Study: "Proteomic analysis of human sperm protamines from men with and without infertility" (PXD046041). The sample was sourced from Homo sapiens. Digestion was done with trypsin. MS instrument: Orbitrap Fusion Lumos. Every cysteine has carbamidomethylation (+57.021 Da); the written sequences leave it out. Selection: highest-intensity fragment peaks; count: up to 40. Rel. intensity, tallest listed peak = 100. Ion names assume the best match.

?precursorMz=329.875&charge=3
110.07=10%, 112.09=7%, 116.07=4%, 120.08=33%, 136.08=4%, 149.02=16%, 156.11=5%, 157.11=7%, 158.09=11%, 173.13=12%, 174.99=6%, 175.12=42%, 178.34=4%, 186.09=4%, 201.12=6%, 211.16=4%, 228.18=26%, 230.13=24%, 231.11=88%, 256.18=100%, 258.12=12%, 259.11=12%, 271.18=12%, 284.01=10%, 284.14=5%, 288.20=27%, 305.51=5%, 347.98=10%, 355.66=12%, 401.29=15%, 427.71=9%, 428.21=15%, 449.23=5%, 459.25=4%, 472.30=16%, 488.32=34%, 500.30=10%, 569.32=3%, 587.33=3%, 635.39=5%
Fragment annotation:
  112.09 imm. R-NH3
  120.08 imm. F
  157.11 y1-H2O
  158.09 y1-NH3
  173.13 int. SL-CO
  175.12 y1
  201.12 int. SL
  228.18 a2
  256.18 b2
  271.18 y2-NH3
  288.20 y2
  401.29 y3
  472.30 a4
  488.32 y4
  500.30 b4
  569.32 b5-H2O
  587.33 b5
  635.39 y5
Best hit: RVPFSLLR, probability 99%
Elemental formula: C46H78N14O10
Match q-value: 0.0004
Protein: Heat shock protein beta-1 (HSPB1, P04792)
Position in protein: 5-12
Organism: Homo sapiens
Observed mass: 986.603 Da